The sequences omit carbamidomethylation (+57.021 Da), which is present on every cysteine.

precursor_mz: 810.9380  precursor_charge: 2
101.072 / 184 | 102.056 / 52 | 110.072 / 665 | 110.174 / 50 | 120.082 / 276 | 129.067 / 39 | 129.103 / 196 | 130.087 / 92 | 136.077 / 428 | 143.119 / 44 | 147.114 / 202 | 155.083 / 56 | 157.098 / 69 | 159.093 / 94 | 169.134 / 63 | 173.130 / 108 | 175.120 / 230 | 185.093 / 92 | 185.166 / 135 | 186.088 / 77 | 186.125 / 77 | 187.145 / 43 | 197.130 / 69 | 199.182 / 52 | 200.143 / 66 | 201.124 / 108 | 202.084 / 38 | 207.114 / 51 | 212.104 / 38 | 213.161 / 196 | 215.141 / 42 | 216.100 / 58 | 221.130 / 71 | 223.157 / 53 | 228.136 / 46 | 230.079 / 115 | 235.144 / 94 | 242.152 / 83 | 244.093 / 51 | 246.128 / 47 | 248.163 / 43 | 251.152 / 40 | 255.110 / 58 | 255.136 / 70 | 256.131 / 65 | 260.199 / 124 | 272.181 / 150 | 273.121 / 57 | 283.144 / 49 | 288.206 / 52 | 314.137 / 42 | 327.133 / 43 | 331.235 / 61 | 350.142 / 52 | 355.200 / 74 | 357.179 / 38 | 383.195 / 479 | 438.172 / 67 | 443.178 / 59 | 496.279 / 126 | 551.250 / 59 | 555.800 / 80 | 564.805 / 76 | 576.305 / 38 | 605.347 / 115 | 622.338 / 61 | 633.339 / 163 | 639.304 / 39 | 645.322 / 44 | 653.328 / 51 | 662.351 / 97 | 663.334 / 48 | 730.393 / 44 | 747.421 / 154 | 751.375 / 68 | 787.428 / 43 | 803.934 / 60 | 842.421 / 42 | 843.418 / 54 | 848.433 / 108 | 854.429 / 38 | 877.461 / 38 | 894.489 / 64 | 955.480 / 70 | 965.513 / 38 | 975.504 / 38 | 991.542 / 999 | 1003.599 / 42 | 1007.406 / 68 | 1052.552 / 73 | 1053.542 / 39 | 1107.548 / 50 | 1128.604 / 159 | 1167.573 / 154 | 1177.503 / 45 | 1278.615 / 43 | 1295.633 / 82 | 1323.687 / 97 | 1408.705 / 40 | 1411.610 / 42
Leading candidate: VLIQDSTLELNYGR
Estimated confidence: near certain
PTMs: none | Precursor mass error: +5.9 ppm | Explained intensity: 18% | Backbone bonds with an ion: 8 of 13 | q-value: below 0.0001 | Source protein: ATP-binding cassette family ATPase (KRE30, Q5A2T2) | Protein's organism: Candida albicans | Observed mass: 1619.861 Da
Ions assigned: imm(Y) 136.077 | y(1) 175.120 | b(2) 213.161 | imm(Q) 101.072 | y(10) 1167.573 | a(2) 185.166 | y(11) 1295.633 | y(9) 1052.552 | y(6) 751.375 | y(5) 622.338 | imm(E) 102.056 | y(11)-NH3 1278.615 | y(12) 1408.705 | y(8) 965.513

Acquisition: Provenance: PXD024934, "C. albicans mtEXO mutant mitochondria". Biological source: Candida albicans. The peptides come from proteins digested with trypsin. Fragment spectra were generated by HCD and measured on LTQ Orbitrap Elite.